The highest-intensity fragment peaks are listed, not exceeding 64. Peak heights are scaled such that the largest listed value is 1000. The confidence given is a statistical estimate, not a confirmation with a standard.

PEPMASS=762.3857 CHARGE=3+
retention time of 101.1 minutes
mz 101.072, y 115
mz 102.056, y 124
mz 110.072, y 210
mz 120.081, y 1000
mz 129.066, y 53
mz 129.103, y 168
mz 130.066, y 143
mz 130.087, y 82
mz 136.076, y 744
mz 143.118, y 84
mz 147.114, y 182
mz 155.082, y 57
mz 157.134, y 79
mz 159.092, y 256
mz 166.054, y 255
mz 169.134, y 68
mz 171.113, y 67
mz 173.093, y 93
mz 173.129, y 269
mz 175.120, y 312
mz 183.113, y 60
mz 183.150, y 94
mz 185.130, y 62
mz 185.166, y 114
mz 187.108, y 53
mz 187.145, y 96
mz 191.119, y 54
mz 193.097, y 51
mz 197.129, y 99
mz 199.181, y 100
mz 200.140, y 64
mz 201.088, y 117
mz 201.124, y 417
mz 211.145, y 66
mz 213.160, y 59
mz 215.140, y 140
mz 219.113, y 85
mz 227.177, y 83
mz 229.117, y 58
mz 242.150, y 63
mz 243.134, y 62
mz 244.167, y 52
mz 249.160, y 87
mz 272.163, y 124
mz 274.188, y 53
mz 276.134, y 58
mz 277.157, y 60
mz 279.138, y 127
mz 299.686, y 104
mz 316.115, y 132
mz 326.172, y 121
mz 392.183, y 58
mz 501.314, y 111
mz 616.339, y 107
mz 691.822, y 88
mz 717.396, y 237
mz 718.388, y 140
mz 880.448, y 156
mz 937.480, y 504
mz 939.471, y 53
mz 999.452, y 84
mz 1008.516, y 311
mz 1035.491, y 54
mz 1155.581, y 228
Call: SLAWSADGQTLFAGYTDNLVR
Estimated confidence: very strong
Chemical formula: C102H153N27O33
Monoisotopic mass: 2284.1124 Da
Precursor error: +10.0 ppm
Cleavages seen: 11 of 20
Protein: Small ribosomal subunit protein RACK1 (RACK1, P63244)
Residues: 288-308
Protein's organism: Homo sapiens
Precursor neutral mass: 2284.135 Da
Peptide ends: one end was not made by the enzyme
Order taken from the database: S1-L2, W4-L11, N18-L19
Ions assigned:
mz,ion
120.081,immonium F
136.076,immonium Y
937.480,y8
201.124,b2
175.120,y1
1008.516,y9
173.129,a2
159.092,immonium W
717.396,y6
1155.581,y10
880.448,y7
215.140,internal TL
272.163,b3
101.072,immonium Q
185.166,internal LV-CO
501.314,y4
616.339,y5
197.129,internal TL-H2O
187.145,internal TL-CO
219.113,internal FA
999.452,b10-H2O
157.134,internal LA-CO
185.130,internal LA
183.113,b2-H2O
213.160,internal LV
276.134,internal FAG
191.119,internal FA-CO
274.188,y2
129.066,internal AG
244.167,a3

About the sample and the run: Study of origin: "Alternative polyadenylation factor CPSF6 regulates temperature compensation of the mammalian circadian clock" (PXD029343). Taxonomy: Homo sapiens. Conditions of this sample: strain: U-2 OS; material: cells. Proteolysis was carried out with trypsin. Data were collected with HCD fragmentation on Q Exactive HF.